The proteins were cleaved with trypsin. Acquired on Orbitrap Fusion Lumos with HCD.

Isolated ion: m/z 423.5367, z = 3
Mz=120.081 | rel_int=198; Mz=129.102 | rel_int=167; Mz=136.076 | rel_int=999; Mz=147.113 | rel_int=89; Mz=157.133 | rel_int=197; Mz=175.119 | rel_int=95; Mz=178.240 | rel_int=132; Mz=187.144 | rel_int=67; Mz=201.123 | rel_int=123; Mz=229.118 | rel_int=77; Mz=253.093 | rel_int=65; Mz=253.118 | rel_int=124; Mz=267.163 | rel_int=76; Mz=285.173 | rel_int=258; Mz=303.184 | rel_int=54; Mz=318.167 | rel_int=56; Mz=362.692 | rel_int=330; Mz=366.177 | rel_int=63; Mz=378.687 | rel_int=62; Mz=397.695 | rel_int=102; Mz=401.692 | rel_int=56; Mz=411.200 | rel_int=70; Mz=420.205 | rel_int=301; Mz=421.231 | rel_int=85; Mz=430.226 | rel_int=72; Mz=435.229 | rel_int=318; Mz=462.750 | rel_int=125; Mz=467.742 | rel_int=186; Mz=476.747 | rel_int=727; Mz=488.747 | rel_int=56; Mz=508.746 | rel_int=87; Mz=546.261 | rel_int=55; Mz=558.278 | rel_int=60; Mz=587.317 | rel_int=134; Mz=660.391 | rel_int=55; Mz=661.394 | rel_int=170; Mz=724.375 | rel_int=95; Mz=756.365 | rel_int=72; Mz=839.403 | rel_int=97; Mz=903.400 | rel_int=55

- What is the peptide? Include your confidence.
  LDHKFDLM[Oxidation]YA
Confidence in the match: 98%

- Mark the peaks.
  120.081 is imm(F) | 136.076 is imm(Y) | 201.123 is a2+ | 229.118 is b2+ | 253.118 is y2+ | 366.177 is b3+ | 378.687 is b6++ | 435.229 is b7++ | 508.746 is b8++ | 756.365 is b6+

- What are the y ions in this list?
  y2.

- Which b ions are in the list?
  b2, b3, b6, b7 and b8.

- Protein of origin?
  Tubulin alpha chain-like 3 (TUBAL3, A6NHL2), residues 398 to 407 (not unique: other genes encoding it, 6).